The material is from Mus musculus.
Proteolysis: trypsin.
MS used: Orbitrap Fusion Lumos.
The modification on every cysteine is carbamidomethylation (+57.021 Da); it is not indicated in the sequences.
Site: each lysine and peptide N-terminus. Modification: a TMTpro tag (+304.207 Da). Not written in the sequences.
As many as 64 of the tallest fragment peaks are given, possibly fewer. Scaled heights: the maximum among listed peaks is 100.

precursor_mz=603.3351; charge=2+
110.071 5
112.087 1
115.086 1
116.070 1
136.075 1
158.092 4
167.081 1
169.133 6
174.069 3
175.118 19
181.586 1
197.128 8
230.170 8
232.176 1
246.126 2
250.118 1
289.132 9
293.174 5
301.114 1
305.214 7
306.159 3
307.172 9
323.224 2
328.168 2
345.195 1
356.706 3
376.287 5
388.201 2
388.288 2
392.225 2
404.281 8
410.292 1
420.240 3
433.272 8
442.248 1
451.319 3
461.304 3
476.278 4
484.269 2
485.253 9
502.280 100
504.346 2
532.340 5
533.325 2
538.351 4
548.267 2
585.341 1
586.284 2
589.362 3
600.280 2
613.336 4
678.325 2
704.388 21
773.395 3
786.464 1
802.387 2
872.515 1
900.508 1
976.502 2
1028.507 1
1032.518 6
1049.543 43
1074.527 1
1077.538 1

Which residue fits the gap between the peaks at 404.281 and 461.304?
The distance between the peaks is 57.023, which fits the residue mass of glycine (G), 57.021.

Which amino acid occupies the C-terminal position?
Arginine, R.

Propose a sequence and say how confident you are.
VGQDPVMR [confident, 99%]

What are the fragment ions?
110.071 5 ?
112.087 1 immonium R-NH3
115.086 1 ?
116.070 1 ?
136.075 1 ?
158.092 4 y1-NH3
167.081 1 ?
169.133 6 internal-PV-CO
174.069 3 ?
175.118 19 y1
181.586 1 ?
197.128 8 internal-PV
230.170 8 ?
232.176 1 ?
246.126 2 ?
250.118 1 ?
289.132 9 y2-NH3
293.174 5 ?
301.114 1 internal-GQD
305.214 7 cleaved tag
306.159 3 y2
307.172 9 ?
323.224 2 ?
328.168 2 internal-PVM
345.195 1 ?
356.706 3 ?
376.287 5 a1
388.201 2 y3-NH3
388.288 2 ?
392.225 2 ?
404.281 8 b1
410.292 1 ?
420.240 3 ?
433.272 8 ?
442.248 1 ?
451.319 3 ?
461.304 3 b2
476.278 4 ?
484.269 2 y4-H2O
485.253 9 y4-NH3
502.280 100 y4
504.346 2 ?
532.340 5 ?
533.325 2 ?
538.351 4 ?
548.267 2 ?
585.341 1 ?
586.284 2 ?
589.362 3 b3
600.280 2 y5-NH3
613.336 4 ?
678.325 2 ?
704.388 21 b4
773.395 3 ?
786.464 1 ?
802.387 2 y7
872.515 1 a6
900.508 1 b6
976.502 2 ?
1028.507 1 ?
1032.518 6 ?
1049.543 43 ?
1074.527 1 ?
1077.538 1 ?

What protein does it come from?
Single-stranded DNA-binding protein, mitochondrial (Ssbp1, Q9CYR0), residues 39 to 46.

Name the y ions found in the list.
y1, y2, y4 and y7.